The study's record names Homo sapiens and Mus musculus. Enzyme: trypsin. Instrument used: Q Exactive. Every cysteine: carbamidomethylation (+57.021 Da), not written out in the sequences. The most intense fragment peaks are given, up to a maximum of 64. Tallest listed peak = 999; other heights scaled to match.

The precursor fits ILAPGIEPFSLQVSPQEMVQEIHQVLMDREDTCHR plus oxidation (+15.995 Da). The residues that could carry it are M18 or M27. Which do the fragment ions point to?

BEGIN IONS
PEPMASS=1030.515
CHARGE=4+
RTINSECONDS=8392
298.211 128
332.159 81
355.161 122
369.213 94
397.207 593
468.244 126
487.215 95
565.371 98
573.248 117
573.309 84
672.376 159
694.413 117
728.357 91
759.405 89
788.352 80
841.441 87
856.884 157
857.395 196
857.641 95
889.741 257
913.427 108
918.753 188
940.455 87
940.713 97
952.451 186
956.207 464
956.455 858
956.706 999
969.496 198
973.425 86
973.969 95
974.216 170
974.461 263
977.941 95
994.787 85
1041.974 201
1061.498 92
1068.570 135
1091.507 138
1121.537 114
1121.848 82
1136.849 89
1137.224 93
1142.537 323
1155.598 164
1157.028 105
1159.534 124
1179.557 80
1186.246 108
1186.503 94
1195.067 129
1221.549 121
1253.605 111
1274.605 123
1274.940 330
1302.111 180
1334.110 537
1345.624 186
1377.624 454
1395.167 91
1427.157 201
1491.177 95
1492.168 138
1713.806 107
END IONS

The observation of y13^2 at 856.884, y16^2 at 1041.974 and y17^2 at 1091.507 is consistent with M27 and inconsistent with M18. Answer: M27 (ILAPGIEPFSLQVSPQEMVQEIHQVLM(+15.99)DREDTCHR).

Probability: 0.90
Ion assignments:
573.25	y4
973.43	y7
487.22	y7^2
788.35	y12^2
856.88	y13^2
913.43	y14^2
977.94	y15^2
1041.97	y16^2
1091.51	y17^2
1157.03	y18^2
1221.55	y19^2
857.40	y20^3
1334.11	y21^2
889.74	y21^3
1377.62	y22^2
918.75	y22^3
1427.16	y23^2
1491.18	y24^2
1142.54	y28^3
1274.61	y32^3
956.21	y32^4
973.97	y33^4
298.21	b3
565.37	b6
694.41	b7
1302.11	y21-CH4SO^2
1345.62	y22-CH4SO^2
332.16	internal PFS
355.16	internal PQE
397.21	internal PGIE
956.46	y32^4 isotope
956.71	y32^4 2nd isotope
974.22	y33^4 isotope
974.46	y33^4 2nd isotope
1274.94	y32^3 isotope